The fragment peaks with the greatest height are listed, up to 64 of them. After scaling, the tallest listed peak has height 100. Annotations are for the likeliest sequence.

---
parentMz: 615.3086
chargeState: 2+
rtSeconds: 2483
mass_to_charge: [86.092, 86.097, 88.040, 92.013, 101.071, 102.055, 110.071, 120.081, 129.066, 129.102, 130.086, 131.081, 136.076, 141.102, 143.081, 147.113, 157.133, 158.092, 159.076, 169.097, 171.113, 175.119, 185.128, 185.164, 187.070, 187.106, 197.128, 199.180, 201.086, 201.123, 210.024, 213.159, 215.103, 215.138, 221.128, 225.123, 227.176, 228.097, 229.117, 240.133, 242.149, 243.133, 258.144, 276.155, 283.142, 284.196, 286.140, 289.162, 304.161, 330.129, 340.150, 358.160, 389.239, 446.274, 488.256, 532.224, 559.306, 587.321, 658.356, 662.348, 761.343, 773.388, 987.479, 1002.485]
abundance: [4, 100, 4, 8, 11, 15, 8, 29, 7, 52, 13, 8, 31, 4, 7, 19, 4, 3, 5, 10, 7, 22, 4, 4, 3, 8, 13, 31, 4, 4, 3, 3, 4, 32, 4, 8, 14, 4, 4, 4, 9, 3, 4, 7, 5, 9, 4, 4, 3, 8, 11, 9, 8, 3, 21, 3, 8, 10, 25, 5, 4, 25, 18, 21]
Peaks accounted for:
86.10 immonium L/I
88.04 immonium D
101.07 immonium Q
102.06 a_1
158.09 y_1-NH3
159.08 DA-CO internal
171.11 AV internal
175.12 y_1
187.07 DA internal
187.11 DV-CO internal
201.12 ID-CO internal
215.10 DV internal
215.14 a_2
225.12 b_2-H2O
229.12 ID internal
242.15 AVA internal
243.13 b_2
286.14 VDA internal
289.16 y_3
330.13 DVD internal
340.15 b_3-H2O
358.16 b_3
488.26 y_5
587.32 y_6
658.36 y_7
773.39 y_8
987.48 y_10
Potential peptides:
  EIDVDAVAQGGR	99%
PTMs: none | Calculated mass: 1228.6048 Da | Error: -1.7 ppm | Matched intensity: 50% | Backbone bonds with an ion: 8 of 11 | Protein match: carbamoyl-phosphate synthase (ammonia) (PANT1444_LOCUS1860, A0A7S0HAL3) | Location: 289-300 | Protein's organism: Phaeocystis antarctica | Measured neutral mass: 1228.603 Da

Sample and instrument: Sample from Phaeocystis antarctica. The sample was digested using trypsin. Tandem mass spectra were obtained on Q Exactive.